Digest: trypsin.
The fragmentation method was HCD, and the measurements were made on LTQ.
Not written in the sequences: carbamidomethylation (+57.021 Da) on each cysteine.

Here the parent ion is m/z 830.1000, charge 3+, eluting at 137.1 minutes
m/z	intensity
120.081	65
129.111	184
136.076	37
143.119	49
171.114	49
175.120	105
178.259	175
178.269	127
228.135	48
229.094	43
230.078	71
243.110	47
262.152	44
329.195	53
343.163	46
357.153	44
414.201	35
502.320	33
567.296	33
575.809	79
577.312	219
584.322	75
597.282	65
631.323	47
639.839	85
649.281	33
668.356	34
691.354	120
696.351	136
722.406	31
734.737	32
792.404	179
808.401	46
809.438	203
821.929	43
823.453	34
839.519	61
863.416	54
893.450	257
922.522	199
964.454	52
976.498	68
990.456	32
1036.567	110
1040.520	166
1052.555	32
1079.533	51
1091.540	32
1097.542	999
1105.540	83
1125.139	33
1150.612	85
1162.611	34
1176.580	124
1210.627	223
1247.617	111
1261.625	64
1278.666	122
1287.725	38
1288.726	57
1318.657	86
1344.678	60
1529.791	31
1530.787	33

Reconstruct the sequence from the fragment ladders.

The neutral mass calculated from the precursor m/z 830.1000 and charge 3+ is 2487.278 Da.

y ions read from the C-terminal end; the starting point is water plus a proton (19.018):
y1 175.120: +156.102 = R
y2 262.152: +87.032 = S
y? 577.312: +315.160 = a gap, left open
y? 691.354: +114.042 = N
y? 792.404: +101.050 = T
y? 893.450: +101.046 = T
y? 1040.520: +147.070 = F
y? 1097.542: +57.022 = G
y? 1210.627: +113.085 = L/I
Last y ion to whole peptide (MH+): 1277.66 = a gap, left open

For the b series, read from the N-terminus and start from a proton (1.007):
b2 171.114: +170.107 = a gap that fits A + V, or G + L/I (order open)
b3 228.135: +57.021 = G
b? 597.282: +369.147 = a gap, left open
b? 696.351: +99.069 = V
b? 809.438: +113.087 = L/I
b? 922.522: +113.084 = L/I
b? 1036.567: +114.045 = N
b? 1150.612: +114.045 = N
b? 1278.666: +128.054 = Q

So far the sequence reads [gap 170.107]G[gap 369.147]VLLNNQLGFTTN[gap 315.160]SR, with masses in place of the unread parts. L stands for leucine or isoleucine, which have the same mass.

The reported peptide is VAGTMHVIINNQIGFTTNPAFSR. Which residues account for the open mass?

VA accounts for the 170.107 gap (calc. 170.106).
TMH accounts for the 369.147 gap (calc. 369.147).
PAF accounts for the 315.160 gap (calc. 315.158).
The whole peptide comes to 2487.269 Da, against 2487.278 measured.

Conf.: confident, 99%
What each peak is: 175.12 y1, 262.15 y2, 577.31 y5, 691.35 y6, 792.40 y7, 893.45 y8, 1040.52 y9, 1097.54 y10, 1210.63 y11, 171.11 b2, 228.14 b3, 597.28 b6, 696.35 b7, 809.44 b8, 922.52 b9, 1036.57 b10, 1150.61 b11, 575.81 b11^2+, 1278.67 b12, 639.84 b12^2+, 1079.53 y10-H2O, 567.30 b11-NH3^2+, 631.32 b12-NH3^2+, 143.12 a2, 668.36 a7, 229.09 int NN, 243.11 int NQ, 357.15 int NNQ, 414.20 int TTNP, 120.08 imm(F)